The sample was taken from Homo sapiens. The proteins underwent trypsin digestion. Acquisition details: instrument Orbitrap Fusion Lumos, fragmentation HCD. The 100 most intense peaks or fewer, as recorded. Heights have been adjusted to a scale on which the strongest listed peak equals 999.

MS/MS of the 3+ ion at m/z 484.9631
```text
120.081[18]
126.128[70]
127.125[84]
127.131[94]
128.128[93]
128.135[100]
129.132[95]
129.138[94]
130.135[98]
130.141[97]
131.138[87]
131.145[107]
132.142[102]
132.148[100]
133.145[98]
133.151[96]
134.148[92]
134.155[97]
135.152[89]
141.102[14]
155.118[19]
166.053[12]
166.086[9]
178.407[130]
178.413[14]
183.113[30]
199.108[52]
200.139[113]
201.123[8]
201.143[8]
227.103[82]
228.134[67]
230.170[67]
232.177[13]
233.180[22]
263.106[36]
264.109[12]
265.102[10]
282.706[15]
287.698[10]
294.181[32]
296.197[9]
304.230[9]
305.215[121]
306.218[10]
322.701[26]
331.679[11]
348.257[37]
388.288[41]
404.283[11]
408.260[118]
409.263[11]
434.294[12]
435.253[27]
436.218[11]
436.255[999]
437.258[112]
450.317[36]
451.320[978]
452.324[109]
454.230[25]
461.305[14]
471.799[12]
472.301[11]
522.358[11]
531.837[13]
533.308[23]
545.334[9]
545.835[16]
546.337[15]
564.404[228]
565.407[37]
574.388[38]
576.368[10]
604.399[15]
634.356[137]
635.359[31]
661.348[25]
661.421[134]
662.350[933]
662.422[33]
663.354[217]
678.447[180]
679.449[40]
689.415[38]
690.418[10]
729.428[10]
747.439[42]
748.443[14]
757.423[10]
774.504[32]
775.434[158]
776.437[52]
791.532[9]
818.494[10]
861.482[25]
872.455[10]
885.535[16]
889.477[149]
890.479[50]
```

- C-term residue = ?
  The residue is lysine (K).

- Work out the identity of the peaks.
  126.128  reporter ion
127.125  reporter ion
127.131  reporter ion
128.128  reporter ion
128.135  reporter ion
129.132  reporter ion
129.138  reporter ion
130.135  reporter ion
130.141  reporter ion
131.138  reporter ion
131.145  reporter ion
132.142  reporter ion
132.148  reporter ion
133.145  reporter ion
133.151  reporter ion
134.148  reporter ion
134.155  reporter ion
135.152  reporter ion
199.108  int(PE-CO)
200.139  int(IN-CO)
201.143  int(IN-CO) 13C
227.103  int(PE)
228.134  int(IN)
282.706  y2++
305.215  whole tag
306.218  whole tag 13C
408.260  a1
409.263  a1 13C
434.294  y1-NH3
436.255  b1
437.258  b1 13C
451.320  y1
452.324  y1 13C
454.230  int(PEIN)
533.308  b2
564.404  y2
565.407  y2 13C
634.356  a3
635.359  a3 13C
661.421  y3-NH3
662.350  b3
662.422  y3-NH3 13C
663.354  b3 13C
678.447  y3
679.449  y3 13C
747.439  a4
748.443  a4 13C
757.423  b4-H2O
774.504  y4-NH3
775.434  b4
776.437  b4 13C
791.532  y4
861.482  a5
872.455  b5-NH3
889.477  b5
890.479  b5 13C

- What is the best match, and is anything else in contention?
  (+304.21)-MPEINIK(+304.21) 99%

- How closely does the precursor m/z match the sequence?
  The m/z should be 484.9628 in theory, so the error is +0.5 ppm.

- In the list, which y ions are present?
  y1, y2, y3 and y4.

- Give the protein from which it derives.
  Neuroblast differentiation-associated protein AHNAK (AHNAK, Q09666), residues 4839 to 4845.